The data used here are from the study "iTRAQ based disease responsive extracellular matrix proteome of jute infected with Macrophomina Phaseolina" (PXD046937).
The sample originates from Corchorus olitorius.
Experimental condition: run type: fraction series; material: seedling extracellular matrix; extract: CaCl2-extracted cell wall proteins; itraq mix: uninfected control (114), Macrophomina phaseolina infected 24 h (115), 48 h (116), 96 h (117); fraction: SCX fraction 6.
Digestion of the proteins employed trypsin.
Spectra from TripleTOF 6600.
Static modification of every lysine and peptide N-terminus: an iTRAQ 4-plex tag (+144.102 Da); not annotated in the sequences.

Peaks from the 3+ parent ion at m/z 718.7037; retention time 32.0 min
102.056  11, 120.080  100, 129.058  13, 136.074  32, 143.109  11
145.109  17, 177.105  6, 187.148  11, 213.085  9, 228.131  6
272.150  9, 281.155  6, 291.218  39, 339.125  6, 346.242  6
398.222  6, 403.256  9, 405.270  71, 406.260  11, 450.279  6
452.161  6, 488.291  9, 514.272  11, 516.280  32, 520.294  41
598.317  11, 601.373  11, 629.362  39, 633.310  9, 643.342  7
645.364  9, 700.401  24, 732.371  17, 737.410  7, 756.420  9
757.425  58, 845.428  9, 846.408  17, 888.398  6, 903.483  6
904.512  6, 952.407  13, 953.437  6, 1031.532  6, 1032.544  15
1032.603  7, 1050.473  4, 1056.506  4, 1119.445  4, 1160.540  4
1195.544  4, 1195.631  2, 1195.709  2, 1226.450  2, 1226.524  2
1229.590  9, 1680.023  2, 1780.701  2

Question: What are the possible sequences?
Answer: ELELAGFQYLGGPDDGGK
P(correct): 0.99

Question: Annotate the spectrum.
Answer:
102.056	imm(E)
120.080	imm(F)
136.074	imm(Y)
145.109	intact tag
213.085	int(PD)
291.218	y1
405.270	y3
488.291	a3
516.280	b3
520.294	y4
601.373	a4
629.362	b4
700.401	b5
732.371	y6
757.425	b6
846.408	y8
904.512	b7
1032.544	b8
1195.631	b9

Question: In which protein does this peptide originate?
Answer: Phosphoglycolate phosphatase (COLO4_32079, A0A1R3H1R9), residues 123 to 140 (other genes whose proteins hold it: 1).